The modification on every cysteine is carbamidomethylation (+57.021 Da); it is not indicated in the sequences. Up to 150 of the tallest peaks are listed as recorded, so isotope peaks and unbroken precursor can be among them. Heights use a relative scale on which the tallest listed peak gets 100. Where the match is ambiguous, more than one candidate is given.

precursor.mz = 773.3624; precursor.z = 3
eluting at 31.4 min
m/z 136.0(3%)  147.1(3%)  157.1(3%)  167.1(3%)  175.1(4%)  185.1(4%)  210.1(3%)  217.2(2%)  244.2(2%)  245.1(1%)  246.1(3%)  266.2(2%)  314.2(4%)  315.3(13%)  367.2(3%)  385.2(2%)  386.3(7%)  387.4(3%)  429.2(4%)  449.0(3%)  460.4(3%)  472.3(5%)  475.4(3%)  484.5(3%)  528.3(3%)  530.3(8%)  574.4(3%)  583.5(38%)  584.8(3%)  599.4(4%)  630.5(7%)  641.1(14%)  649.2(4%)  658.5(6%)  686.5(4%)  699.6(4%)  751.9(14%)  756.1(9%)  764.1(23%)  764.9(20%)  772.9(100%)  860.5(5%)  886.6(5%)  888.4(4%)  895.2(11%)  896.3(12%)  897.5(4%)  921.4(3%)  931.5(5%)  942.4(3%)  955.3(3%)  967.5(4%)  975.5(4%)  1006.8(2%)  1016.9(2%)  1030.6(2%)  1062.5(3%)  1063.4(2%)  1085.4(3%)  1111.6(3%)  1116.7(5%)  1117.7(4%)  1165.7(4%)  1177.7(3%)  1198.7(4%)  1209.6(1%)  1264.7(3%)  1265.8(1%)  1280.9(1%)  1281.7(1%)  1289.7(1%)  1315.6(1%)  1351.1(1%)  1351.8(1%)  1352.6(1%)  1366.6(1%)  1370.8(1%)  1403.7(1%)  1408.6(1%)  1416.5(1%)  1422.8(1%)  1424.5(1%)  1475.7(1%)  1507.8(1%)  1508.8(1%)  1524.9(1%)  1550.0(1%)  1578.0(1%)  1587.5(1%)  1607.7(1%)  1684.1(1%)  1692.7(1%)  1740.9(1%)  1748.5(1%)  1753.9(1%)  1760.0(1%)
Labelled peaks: {"147.1": "y1 +K", "315.3": "y3 +PA", "386.3": "y4 +A", "528.3": "y6 +AA", "599.4": "y7 +A", "888.4": "y10 +STT", "975.5": "y11 +S", "1062.5": "y12 +S", "1177.7": "y13 +D", "1264.7": "y14 +S", "1351.8": "y15 +S", "1422.8": "y16 +A", "895.2": "y20²⁺", "185.1": "b2 +[Acetyl]-AA", "314.2": "b3 +E", "429.2": "b4 +D", "530.3": "b5 +T", "484.5": "b10²⁺", "860.5": "b18²⁺", "896.3": "b19²⁺ +A", "931.5": "b20²⁺ +A", "167.1": "b2-H2O", "157.1": "a2", "1063.4": "y12 M+1", "1265.8": "y14 M+1"}
Best candidate: [Acetyl]-AAEDTPPATASSDSSSTTAAAAPAK, probable, 85%
Mods: acetylation on the N-terminus
Molecular formula: C94H152N26O42
Calculated monoisotopic mass: 2317.0557 Da
Matched intensity: 24%
Bonds covered: 17 of 24

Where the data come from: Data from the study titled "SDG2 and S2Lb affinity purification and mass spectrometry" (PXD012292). The sample originates from Arabidopsis thaliana. Sample details: material: seedlings; time: 10 days old. The protein sample was treated with trypsin for digestion. Spectra from Orbitrap Fusion. MS2 resolution: low (0.5 m/z tolerance).